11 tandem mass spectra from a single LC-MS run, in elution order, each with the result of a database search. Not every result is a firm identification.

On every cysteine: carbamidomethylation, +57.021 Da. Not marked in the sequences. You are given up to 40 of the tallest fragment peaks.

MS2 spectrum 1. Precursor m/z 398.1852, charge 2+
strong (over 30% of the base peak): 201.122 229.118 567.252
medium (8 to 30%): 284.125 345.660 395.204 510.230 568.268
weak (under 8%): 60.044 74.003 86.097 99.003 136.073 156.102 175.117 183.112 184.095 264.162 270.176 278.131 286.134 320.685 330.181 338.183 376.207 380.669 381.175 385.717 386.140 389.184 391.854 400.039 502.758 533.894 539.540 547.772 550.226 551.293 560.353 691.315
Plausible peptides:
* DLGDGYR (0.95)
Fragment matches:
175.12 y1
338.18 y2
395.20 y3
510.23 y4
567.25 y5
284.13 y5++
229.12 b2
550.23 y5-NH3
201.12 a2
389.18 precursor-H2O++
86.10 imm(L/I)
136.07 imm(Y)

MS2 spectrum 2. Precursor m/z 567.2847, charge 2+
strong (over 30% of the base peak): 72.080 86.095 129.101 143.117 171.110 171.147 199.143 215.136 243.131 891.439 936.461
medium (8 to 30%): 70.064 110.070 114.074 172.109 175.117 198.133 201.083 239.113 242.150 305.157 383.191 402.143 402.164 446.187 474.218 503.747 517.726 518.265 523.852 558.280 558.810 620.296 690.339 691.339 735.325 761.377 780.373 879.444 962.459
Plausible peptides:
* IESAIDAESAK (0.60)
Fragment matches:
620.30 y6
891.44 y9
243.13 b2
129.10 y1-H2O
383.19 b4-H2O
215.14 a2
558.28 precursor-H2O++
86.10 imm(L/I)

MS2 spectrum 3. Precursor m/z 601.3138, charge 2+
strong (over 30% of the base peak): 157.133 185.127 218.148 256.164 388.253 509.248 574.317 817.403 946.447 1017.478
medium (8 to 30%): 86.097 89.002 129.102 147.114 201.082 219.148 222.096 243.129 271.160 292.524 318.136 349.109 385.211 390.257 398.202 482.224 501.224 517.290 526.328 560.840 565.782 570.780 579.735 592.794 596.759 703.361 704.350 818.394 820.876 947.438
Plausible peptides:
* ALAENEGEGLAK (0.90)
Fragment matches:
147.11 y1
218.15 y2
388.25 y4
517.29 y5
574.32 y6
703.36 y7
817.40 y8
946.45 y9
1017.48 y10
509.25 y10++
565.78 y11++
185.13 b2
256.16 b3
385.21 b4
129.10 y1-H2O
482.22 b5-NH3
157.13 a2
592.79 precursor-NH3++
86.10 imm(L/I)

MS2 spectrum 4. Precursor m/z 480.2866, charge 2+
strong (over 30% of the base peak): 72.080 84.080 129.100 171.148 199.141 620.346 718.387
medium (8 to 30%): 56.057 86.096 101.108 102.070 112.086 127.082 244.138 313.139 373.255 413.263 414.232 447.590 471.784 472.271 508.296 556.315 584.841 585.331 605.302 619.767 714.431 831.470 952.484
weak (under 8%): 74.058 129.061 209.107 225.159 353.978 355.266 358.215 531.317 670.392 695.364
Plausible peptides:
* KLLEMIGR (0.90)
Fragment matches:
605.30 y5
718.39 y6
831.47 y7
355.27 b3
225.16 b2-NH3
101.11 a1
471.78 precursor-NH3++
84.08 imm(K-NH3)
86.10 imm(L/I)
112.09 imm(R-NH3)

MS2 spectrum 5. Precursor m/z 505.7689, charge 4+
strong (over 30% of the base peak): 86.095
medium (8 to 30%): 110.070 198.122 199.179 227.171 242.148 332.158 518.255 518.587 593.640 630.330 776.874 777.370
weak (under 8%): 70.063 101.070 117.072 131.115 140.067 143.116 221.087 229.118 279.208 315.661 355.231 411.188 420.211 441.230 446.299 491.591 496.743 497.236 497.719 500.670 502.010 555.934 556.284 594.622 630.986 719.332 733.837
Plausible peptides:
* IQLIPQHLQEGDESKER (0.60)
Fragment matches:
776.87 y13++
518.26 y13+++
555.93 y14+++
593.64 y15+++
242.15 b2
355.23 b3
630.33 y5-H2O
315.66 y5-H2O++
719.33 y12-H2O++
70.06 imm(P)
86.10 imm(L/I)
101.07 imm(Q)
110.07 imm(H)

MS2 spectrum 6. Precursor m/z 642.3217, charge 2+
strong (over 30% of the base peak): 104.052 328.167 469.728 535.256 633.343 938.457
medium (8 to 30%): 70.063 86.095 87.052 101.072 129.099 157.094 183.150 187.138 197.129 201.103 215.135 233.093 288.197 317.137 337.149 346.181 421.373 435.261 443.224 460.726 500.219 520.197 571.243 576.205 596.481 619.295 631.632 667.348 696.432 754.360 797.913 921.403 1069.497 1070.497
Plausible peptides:
* LTMPSSYSIER (0.98)
Fragment matches:
667.35 y5
754.36 y6
938.46 y8
469.73 y8++
1069.50 y9
535.26 y9++
346.18 b3
443.22 b4
460.73 y8-H2O++
197.13 b2-H2O
328.17 b3-H2O
70.06 imm(P)
86.10 imm(L/I)
104.05 imm(M)
1070.50 y9 M+1

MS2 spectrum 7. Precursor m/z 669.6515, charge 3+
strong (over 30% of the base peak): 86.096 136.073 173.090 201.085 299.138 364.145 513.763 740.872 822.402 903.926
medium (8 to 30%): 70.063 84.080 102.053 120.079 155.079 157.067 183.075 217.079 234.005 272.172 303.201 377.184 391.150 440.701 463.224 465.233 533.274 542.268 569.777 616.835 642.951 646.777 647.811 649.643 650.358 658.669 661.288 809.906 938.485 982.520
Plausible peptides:
* AEYYSVTDDEALEAFKR (0.90)
Fragment matches:
650.36 y5
647.81 y11++
740.87 y13++
822.40 y14++
903.93 y15++
201.09 b2
364.15 b3
183.08 b2-H2O
173.09 a2
217.08 internal-TD
84.08 imm(K-NH3)
86.10 imm(L/I)
102.05 imm(E)
120.08 imm(F)
136.07 imm(Y)

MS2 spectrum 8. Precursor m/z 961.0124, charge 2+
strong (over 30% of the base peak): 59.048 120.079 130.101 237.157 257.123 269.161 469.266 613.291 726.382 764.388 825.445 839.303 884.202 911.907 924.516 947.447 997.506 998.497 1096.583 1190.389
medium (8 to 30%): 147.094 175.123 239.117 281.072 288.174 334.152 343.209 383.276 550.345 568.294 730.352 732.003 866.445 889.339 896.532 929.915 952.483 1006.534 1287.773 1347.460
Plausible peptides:
* DIQQQLVVPNWDQPLK (0.90)
Fragment matches:
997.51 y8
1096.58 y9
613.29 b5
726.38 b6
825.45 b7
924.52 b8
952.48 precursor-NH3++

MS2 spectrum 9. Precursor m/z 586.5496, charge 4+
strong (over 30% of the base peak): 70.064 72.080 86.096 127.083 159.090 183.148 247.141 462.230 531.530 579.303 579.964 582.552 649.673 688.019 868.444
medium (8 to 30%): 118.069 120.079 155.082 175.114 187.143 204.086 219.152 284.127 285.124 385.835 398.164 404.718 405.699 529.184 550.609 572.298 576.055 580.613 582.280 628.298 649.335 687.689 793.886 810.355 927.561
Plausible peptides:
* GPENPIPQNWFHLPIAYHGR (0.60)
Fragment matches:
868.44 y14++
579.30 y14+++
649.34 y16+++
572.30 y19++++
155.08 b2
284.13 b3
398.16 b4
70.06 imm(P)
86.10 imm(L/I)
120.08 imm(F)
159.09 imm(W)
649.67 y16+++ M+1

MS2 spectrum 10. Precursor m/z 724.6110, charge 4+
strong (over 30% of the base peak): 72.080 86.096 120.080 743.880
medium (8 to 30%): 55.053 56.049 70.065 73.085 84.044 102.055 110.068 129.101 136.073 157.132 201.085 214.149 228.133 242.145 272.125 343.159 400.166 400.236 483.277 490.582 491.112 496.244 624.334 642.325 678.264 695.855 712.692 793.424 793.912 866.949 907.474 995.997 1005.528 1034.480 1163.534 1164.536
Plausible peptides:
* ALGWDVTYGAEFVPSAEDHYTVIVQK (0.60)
Fragment matches:
743.88 y13++
793.42 y14++
866.95 y15++
242.15 b3
642.33 b6
1034.48 b10
1163.53 b11
129.10 y1-H2O
157.13 a2
201.09 internal-AE
228.13 internal-VQ
70.07 imm(P)
72.08 imm(V)
84.04 imm(E-H2O)
86.10 imm(L/I)
102.06 imm(E)
120.08 imm(F)
136.07 imm(Y)
1164.54 b11 M+1

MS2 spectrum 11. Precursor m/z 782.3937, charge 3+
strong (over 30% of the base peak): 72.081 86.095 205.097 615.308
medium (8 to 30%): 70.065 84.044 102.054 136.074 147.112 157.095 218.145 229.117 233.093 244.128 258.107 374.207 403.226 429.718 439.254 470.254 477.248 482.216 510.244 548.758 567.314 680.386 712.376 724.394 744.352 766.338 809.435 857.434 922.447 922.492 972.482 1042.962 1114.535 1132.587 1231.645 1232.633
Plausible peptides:
* TMLGENLYPLVEQLEPDNAAK (0.90)
Fragment matches:
147.11 y1
403.23 y4
615.31 y6
744.35 y7
857.43 y8
1114.54 y10
712.38 y13++
233.09 b2
922.45 b8
1132.59 b10
1231.65 b11
548.76 y10-H2O++
205.10 a2
229.12 internal-VE
258.11 internal-EQ
374.21 internal-LYP
439.25 internal-PLVE
567.31 internal-PLVEQ
70.07 imm(P)
72.08 imm(V)
84.04 imm(E-H2O)
86.10 imm(L/I)
102.05 imm(E)
136.07 imm(Y)

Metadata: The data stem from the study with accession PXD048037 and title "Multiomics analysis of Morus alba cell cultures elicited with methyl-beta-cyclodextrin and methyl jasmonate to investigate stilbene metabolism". The material is from Morus alba. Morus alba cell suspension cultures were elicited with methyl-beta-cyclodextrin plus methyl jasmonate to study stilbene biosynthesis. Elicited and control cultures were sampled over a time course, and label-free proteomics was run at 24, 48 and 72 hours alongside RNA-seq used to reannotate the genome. The sample: material: suspension culture cells; extract: total protein, phenol extraction, tryptic digest. Digestion was done with trypsin. Instrument: 6550 iFunnel Q-TOF LC/MS (fragmentation by CID).